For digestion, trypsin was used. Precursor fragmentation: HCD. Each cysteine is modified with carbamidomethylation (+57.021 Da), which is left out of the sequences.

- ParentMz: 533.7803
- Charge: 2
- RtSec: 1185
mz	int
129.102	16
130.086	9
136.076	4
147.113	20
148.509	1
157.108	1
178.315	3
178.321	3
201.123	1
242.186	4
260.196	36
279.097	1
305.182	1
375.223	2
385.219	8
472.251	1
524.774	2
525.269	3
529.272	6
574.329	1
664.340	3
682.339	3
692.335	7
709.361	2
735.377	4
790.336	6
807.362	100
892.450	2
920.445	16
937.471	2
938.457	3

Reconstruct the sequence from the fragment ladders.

The precursor appears at m/z 533.7803 with charge 2+; its neutral mass is 1065.546 Da.

y ladder (C-terminus first), start = water + proton (19.018):
y1 147.113: +128.095 = K
y2 260.196: +113.083 = L/I
y3 375.223: +115.027 = D
y ion 682.339: +307.116 = possibly C(+57.02) + F (order not shown)
The gap from the last y ion to the whole peptide (MH+) is 384.21, which corresponds to residues not identified by this step

b ions in order from the N-terminus, measured from a proton (1.007):
b ion 385.219: +384.212 = residues not identified by this step
b ion 472.251: +87.032 = S
b ion 529.272: +57.021 = G
b ion 692.335: +163.063 = Y
b ion 807.362: +115.027 = D
b ion 920.445: +113.083 = L/I
Remaining mass between the last b ion and MH+ - H2O: 128.10 = K

These singly charged ions give only part of the sequence: (384.212 Da)SGYDLK. Read L as L or I.

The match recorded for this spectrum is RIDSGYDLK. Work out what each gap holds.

384.212 Da is RID, whose residues add up to 384.212.
Its calculated mass is 1065.545 Da, and the precursor gives 1065.546.

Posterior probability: 99%
Assigned peaks: 147.113: y(1), 260.196: y(2), 375.223: y(3), 682.339: y(6), 385.219: b(3), 472.251: b(4), 529.272: b(5), 692.335: b(6), 807.362: b(7), 920.445: b(8), 129.102: y(1)-H2O, 130.086: y(1)-NH3, 242.186: y(2)-H2O, 790.336: b(7)-NH3, 664.340: a(6), 892.450: a(8), 524.774: parent-H2O++, 525.269: parent-NH3++, 279.097: internal YD, 136.076: imm. Y